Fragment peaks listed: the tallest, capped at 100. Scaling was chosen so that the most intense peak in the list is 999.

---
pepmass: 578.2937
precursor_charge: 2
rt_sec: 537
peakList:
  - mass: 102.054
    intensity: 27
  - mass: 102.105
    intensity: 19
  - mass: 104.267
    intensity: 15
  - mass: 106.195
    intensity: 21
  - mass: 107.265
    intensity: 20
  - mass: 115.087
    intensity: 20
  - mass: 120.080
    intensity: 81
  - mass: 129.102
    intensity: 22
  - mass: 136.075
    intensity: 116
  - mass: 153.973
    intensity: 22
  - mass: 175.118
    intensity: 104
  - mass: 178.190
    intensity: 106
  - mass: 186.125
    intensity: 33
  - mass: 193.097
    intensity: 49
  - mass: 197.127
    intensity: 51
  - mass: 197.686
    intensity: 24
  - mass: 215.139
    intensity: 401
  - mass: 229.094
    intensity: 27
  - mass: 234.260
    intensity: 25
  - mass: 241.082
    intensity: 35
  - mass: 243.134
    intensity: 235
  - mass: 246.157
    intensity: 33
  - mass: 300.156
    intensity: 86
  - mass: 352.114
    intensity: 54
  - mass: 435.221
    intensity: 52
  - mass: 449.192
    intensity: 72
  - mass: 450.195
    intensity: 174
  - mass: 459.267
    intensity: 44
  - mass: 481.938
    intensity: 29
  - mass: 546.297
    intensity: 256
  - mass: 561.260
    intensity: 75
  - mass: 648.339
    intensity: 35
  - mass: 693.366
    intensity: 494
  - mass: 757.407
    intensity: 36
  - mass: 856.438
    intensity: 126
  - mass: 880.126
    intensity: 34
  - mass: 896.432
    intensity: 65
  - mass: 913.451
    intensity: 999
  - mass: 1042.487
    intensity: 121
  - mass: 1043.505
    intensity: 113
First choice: LEGYFSNVAR (almost certain)
Calculated mass: 1154.5720 Da; Error: +0.7 ppm; Share of listed intensity explained: 73%; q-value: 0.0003
Ions assigned:
- 175.12: y_1
- 246.16: y_2
- 459.27: y_4
- 546.30: y_5
- 693.37: y_6
- 856.44: y_7
- 913.45: y_8
- 1042.49: y_9
- 243.13: b_2
- 300.16: b_3
- 896.43: y_8-NH3
- 215.14: a_2
- 102.05: Imm-E
- 120.08: Imm-F
- 136.08: Imm-Y

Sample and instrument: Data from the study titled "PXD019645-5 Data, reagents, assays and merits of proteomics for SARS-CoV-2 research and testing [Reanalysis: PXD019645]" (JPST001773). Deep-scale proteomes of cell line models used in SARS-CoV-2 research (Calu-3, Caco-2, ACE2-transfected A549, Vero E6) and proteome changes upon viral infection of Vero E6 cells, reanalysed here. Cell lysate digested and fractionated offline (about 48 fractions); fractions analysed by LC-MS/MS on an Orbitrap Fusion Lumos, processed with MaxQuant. Proteins were proteolysed with trypsin. The instrument was Orbitrap Fusion Lumos.